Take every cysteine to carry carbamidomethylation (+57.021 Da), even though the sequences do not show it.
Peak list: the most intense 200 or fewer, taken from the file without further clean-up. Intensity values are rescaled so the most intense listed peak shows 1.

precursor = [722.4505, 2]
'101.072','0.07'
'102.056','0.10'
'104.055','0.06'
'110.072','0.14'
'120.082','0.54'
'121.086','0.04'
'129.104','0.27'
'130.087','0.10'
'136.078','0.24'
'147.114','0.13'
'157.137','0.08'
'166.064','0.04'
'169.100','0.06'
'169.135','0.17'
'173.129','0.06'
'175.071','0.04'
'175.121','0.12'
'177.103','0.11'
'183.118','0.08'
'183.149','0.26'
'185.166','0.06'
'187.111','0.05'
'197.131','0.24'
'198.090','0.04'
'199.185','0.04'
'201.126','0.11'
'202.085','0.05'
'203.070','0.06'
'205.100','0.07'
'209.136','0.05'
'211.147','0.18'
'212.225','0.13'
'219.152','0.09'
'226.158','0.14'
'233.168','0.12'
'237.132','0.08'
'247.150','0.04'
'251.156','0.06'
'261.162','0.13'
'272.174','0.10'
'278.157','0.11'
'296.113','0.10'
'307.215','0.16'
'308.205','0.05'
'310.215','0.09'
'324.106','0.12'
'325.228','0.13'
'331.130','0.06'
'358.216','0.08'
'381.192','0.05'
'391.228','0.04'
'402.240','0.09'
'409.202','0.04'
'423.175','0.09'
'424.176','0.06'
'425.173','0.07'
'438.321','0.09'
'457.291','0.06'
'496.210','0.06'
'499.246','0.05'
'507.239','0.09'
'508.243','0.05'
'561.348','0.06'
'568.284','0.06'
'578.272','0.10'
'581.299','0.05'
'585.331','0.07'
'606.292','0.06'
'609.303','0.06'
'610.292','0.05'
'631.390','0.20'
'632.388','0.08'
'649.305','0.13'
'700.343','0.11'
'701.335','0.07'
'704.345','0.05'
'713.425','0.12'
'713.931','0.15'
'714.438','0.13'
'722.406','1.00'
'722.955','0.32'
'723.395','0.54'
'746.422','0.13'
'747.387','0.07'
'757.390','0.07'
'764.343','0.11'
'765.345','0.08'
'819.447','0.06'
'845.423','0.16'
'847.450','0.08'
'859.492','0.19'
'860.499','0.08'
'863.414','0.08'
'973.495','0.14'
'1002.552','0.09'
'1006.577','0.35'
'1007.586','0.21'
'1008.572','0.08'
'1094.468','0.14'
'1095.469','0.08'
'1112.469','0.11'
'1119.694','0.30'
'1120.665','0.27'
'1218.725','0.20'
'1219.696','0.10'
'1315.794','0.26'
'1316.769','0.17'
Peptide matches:
  KPVIFLDVFLPR, probability 99%
PTMs: none
Chemical formula: C72H114N16O15
Share of listed intensity explained: 26%
Bond coverage: 9 of 11
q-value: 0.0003
From protein: DNA-dependent protein kinase catalytic subunit (PRKDC, P78527)
Neutral mass: 1442.886 Da
Cleavage: one end was not made by the enzyme
Residues the ladder does not order: V8-L10
Fragment matches: 175.121: y(1)+; 272.174: y(2)+; 631.390: y(5)+; 746.422: y(6)+; 859.492: y(7)+; 1006.577: y(8)+; 1218.725: y(10)+; 1315.794: y(11)+; 226.158: b(2)+; 325.228: b(3)+; 307.215: b(3)-H2O+; 308.205: b(3)-NH3+; 713.425: precursor-H2O++; 713.931: precursor-NH3++; 310.215: PVI internal; 358.216: FLP internal; 120.082: F immonium; 121.086: F immonium iso1; 632.388: y(5)+ iso1; 714.438: precursor-NH3++ iso1; 860.499: y(7)+ iso1; 1007.586: y(8)+ iso1

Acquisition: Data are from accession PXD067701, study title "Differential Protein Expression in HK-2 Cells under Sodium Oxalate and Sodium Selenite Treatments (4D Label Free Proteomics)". Species sampled: Homo sapiens. Digest: trypsin. These are HCD spectra acquired on Q Exactive.